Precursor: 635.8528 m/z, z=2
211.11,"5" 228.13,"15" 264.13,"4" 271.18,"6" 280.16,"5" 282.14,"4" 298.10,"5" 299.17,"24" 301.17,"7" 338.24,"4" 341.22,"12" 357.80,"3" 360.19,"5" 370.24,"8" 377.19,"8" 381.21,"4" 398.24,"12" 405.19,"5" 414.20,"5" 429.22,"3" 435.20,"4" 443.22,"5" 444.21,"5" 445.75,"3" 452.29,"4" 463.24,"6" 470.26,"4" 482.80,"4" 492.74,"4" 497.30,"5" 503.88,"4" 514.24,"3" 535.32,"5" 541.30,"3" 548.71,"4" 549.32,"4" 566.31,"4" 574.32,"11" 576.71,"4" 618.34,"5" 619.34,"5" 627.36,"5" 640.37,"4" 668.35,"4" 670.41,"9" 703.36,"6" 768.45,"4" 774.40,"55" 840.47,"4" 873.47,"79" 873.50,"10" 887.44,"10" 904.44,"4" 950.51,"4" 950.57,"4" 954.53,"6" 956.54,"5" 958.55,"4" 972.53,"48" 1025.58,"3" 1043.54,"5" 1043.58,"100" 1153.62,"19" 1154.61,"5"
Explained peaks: 574.32 is y5, 703.36 is y6, 774.40 is y7, 873.47 is y8, 972.53 is y9, 1043.58 is y10, 228.13 is b2, 299.17 is b3, 398.24 is b4, 497.30 is b5, 443.22 is y4-H2O, 444.21 is y4-NH3, 954.53 is y9-H2O, 1153.62 is y11-H2O, 1154.61 is y11-NH3, 211.11 is b2-NH3, 282.14 is b3-NH3, 381.21 is b4-NH3, 271.18 is a3, 370.24 is a4, 341.22 is int AVVA
Suggested sequence: VQAVVAELQGEK
Probability: 99%
Also possible: -
Chemical formula: C55H95N15O19
Calculated mass: 1269.6929 Da
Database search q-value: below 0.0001
Observed mass: 1269.691 Da

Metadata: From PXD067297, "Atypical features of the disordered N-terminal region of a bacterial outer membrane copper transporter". The biological source of the sample is Caulobacter vibrioides NA1000. Sample conditions: strain: NA1000; medium: PYE. The digesting enzyme was trypsin. The mass spectrometer was timsTOF Pro.